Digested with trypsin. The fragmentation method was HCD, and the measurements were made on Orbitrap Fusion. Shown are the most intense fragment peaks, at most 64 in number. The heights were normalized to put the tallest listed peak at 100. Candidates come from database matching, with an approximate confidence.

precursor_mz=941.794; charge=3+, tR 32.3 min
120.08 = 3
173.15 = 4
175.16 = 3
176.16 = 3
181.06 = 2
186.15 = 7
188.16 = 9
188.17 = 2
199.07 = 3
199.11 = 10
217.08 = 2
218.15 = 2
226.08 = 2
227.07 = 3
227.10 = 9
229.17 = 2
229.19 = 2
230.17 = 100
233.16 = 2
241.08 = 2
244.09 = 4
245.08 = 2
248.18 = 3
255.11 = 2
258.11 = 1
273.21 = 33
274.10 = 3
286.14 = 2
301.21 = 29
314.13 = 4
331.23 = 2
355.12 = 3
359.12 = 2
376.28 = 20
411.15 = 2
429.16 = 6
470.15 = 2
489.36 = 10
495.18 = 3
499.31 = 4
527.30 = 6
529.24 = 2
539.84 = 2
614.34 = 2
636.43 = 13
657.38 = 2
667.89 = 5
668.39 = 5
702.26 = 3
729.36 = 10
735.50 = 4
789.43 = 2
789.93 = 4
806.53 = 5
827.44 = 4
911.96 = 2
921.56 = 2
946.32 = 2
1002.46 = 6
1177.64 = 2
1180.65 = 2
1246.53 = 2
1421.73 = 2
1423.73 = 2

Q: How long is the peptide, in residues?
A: It contains 21 residues.

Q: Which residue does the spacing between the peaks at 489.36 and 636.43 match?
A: The observed gap, 147.07, agrees with the residue mass of phenylalanine (F), 147.07.

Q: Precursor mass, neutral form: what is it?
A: 2822.360 Da, the result of (m/z minus 1.00728) times 3.

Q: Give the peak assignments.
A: 120.08 is immonium F, 230.17 is tag ion, 273.21 is a1, 274.10 is int(DTG), 286.14 is int(DAV), 301.21 is b1, 314.13 is int(PES), 359.12 is int(DQD), 376.28 is y1, 429.16 is int(PESD), 489.36 is y2, 499.31 is a3, 527.30 is b3, 529.24 is int(DQER), 614.34 is b4, 636.43 is y3, 667.89 is y9(2+), 668.39 is y9(2+)+i, 729.36 is b5, 735.50 is y4, 789.43 is y11(2+), 789.93 is y11(2+)+i, 806.53 is y5, 921.56 is y6, 1002.46 is b8, 1246.53 is b10

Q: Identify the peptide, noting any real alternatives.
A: (+229.16)-APESDTGDEDQDQERDAVFLK(+229.16), very strong

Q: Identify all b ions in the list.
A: b1, b3, b4, b5, b8 and b10.

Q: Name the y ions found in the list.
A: y1, y2, y3, y4, y5, y6, y9 and y11.